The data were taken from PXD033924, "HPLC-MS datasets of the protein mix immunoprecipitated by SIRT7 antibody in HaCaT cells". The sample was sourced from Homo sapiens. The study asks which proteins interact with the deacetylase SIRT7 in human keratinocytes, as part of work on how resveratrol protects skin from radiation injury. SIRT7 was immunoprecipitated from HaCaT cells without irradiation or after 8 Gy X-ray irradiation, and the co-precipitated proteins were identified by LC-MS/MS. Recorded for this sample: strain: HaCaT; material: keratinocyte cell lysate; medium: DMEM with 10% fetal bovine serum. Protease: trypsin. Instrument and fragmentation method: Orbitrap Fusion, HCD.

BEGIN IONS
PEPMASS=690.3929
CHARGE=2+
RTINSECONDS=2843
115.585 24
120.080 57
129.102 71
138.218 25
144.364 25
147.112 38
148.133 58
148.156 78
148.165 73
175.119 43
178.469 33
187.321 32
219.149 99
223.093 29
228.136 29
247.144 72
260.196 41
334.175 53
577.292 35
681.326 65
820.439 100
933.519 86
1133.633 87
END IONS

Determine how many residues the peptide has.
12 residues.

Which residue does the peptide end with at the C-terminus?
Lysine, symbol K.

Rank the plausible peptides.
VFSIISSEKELK (99%)

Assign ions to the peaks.
147.112 = y1; 260.196 = y2; 820.439 = y7; 933.519 = y8; 1133.633 = y10; 247.144 = b2; 334.175 = b3; 129.102 = y1-H2O; 219.149 = a2; 120.080 = immonium F